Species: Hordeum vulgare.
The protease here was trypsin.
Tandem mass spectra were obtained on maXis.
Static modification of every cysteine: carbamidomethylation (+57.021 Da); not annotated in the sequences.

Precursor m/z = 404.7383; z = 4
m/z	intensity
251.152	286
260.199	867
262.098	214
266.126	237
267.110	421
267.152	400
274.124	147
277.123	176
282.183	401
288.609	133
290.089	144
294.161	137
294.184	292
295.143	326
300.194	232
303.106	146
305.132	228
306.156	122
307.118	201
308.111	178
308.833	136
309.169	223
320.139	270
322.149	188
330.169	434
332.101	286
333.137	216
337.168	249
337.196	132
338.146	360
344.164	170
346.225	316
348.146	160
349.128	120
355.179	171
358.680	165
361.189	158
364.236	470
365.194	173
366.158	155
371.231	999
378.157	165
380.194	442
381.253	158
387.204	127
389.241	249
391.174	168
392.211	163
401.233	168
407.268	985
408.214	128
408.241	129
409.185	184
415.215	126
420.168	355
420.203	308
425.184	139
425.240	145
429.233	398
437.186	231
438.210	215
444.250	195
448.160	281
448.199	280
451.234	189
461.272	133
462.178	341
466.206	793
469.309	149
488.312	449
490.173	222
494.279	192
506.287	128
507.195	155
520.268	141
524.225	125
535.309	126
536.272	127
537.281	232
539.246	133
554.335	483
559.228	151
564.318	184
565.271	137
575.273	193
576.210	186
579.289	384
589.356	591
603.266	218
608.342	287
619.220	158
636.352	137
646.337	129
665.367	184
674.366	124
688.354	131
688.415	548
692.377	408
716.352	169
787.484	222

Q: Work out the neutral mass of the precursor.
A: Using (m/z − 1.00728) × 4, the mass is 1614.924 Da.

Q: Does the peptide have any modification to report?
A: No modifications to list.

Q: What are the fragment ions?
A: 260.199 = y2 +LK; 389.241 = y3 +E; 488.312 = y4 +V; 589.356 = y5 +T; 688.415 = y6 +V; 787.484 = y7 +V; 364.236 = b3 +LLH; 564.318 = b5 +EA; 692.377 = b7 +AG; 415.215 = b8 2+ +H; 371.231 = y3-H2O; 346.225 = b3-H2O; 309.169 = b6-H2O 2+; 674.366 = b7-H2O; 266.126 = int AGH; 282.183 = int VVT-H2O; 300.194 = int VVT; 320.139 = int HEA-H2O; 330.169 = int TVE; 338.146 = int HEA; 365.194 = int AGHV; 380.194 = int LHE; 409.185 = int HEAA; 451.234 = int LHEA

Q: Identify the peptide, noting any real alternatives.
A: LLHEAAGHVVTVELK (high)

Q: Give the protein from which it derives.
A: Small nuclear ribonucleoprotein Sm D3 (LOC123450034, A0A8I6XVL6), residues 11 to 25.